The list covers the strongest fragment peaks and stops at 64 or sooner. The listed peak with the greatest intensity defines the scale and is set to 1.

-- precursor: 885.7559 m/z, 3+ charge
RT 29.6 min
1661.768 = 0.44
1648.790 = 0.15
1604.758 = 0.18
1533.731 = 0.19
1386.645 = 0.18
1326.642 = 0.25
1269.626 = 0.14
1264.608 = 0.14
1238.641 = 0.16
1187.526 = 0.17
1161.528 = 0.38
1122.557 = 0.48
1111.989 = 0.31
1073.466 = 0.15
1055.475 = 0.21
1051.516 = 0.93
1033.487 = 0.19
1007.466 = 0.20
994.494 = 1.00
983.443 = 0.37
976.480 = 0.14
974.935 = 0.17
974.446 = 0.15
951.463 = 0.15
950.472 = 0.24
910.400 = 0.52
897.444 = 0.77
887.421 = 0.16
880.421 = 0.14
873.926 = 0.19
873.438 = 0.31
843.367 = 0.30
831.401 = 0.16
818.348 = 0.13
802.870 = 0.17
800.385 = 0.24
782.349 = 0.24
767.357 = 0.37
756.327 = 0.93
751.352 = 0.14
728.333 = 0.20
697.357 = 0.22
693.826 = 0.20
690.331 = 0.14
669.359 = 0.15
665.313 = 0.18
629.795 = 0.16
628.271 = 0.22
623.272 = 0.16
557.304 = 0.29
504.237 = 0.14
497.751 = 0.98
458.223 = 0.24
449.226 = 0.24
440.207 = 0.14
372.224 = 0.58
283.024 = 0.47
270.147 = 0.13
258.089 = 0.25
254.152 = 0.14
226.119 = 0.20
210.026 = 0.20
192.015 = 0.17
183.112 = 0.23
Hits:
- GAP[Oxidation]GDRGEPGPPGPAGFAGPPGADGQPGAK (doubtful, 30%)
Peaks accounted for:
mz,ion
226.119,internal-QP
372.224,y4
449.226,y10(2+)
497.751,y11(2+)
504.237,b11(2+)
557.304,y6
628.271,internal-P[Oxidation]GDRGE
629.795,b14(2+)
665.313,b15(2+)
690.331,y16-H2O(2+)
693.826,b16(2+)
728.333,a8
756.327,b8
767.357,b17(2+)
800.385,y9
802.870,b18(2+)
873.438,y20(2+)
880.421,y10-NH3
897.444,y10
910.400,b10
950.472,y22(2+)
976.480,y11-H2O
994.494,y11
1007.466,b11
1051.516,y12
1122.557,y13
1161.528,b13
1269.626,y14
1326.642,y15
1386.645,b16
1533.731,b17
1604.758,b18
1648.790,y19
1661.768,b19

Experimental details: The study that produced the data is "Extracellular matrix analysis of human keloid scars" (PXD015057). Sample: Homo sapiens. Enzymatic digestion was performed using trypsin. What were the spectra measured on? Q Exactive.